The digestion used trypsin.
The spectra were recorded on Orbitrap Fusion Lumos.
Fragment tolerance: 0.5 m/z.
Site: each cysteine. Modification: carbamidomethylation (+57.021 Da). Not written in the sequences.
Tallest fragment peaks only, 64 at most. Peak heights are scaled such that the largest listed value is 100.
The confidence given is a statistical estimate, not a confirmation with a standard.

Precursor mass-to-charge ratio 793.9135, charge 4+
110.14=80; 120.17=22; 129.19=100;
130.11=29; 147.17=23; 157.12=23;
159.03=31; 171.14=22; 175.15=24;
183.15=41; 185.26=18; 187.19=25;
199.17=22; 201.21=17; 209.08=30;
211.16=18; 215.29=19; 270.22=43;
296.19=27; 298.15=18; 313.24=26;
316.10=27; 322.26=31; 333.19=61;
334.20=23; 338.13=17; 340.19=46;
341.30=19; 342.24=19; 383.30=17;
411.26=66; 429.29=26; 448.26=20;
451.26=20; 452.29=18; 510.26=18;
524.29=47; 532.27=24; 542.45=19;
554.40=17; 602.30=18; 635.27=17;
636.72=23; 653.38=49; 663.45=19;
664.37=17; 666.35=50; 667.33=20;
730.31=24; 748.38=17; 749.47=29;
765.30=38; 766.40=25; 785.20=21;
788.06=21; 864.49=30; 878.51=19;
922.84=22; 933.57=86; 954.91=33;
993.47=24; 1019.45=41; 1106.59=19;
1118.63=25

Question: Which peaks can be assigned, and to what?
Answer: y(1) at 147.17, y(2) at 333.19, y(3) at 448.26, y(5) at 666.35, y(6) at 765.30, y(7) at 864.49, y(8) at 993.47, y(9) at 1106.59, b(3) at 340.19, b(4) at 411.26, b(5) at 524.29, b(6) at 653.38, b(16)^2 at 878.51, y(1)-H2O at 129.19, y(6)-NH3 at 748.38, b(6)-H2O at 635.27, a(2) at 175.15, y(6)^2 or a(4) at 383.30, imm. H at 110.14, imm. W at 159.03, y(5) M+1 at 667.33

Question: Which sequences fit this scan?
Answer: {"TTHALEPSKPLAHDEKPITIEVVSMDWK": 0.99}

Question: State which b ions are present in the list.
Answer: b3, b4, b5, b6 and b16.

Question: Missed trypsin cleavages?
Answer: No.

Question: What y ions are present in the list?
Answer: y1, y2, y3, y5, y6, y7, y8 and y9.